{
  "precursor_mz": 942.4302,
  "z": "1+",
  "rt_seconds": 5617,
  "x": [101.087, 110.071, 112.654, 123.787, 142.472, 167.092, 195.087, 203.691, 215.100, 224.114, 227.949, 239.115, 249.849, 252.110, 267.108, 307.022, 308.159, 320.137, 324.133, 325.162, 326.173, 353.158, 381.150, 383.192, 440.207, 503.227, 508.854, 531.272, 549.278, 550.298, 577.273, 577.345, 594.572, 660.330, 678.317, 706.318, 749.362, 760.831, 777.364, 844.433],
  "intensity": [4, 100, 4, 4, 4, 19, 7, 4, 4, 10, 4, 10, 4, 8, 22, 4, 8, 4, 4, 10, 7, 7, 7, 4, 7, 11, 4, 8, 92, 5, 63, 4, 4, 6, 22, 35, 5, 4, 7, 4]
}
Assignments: {"110.071": "imm H", "167.092": "int. GH-CO", "195.087": "int. GH", "239.115": "int. HE-CO", "252.110": "int. GGH", "267.108": "int. HE", "324.133": "int. GHE", "326.173": "b3", "353.158": "int. TGGH", "381.150": "int. GGHE", "383.192": "b4", "440.207": "b5", "503.227": "y4", "549.278": "a6", "577.273": "b6", "706.318": "b7", "749.362": "a8", "777.364": "b8"}
Sequence: (-17.03)-QLTGGHEAF (secure)
Elemental formula: C42H59N11O14
Mass error: -1.5 ppm
Cleavages seen: 6 of 8
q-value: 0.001
Organism: Homo sapiens
Neutral mass: 941.423 Da

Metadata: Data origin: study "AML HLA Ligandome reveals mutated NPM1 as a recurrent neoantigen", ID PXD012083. The sample under study is from Homo sapiens. Sample conditions: material: peripheral blood mononuclear cells; clinical group: acute myeloid leukemia; extract: HLA-bound peptides (immunoprecipitation). The samples were not digested with a protease. Fragmentation: HCD.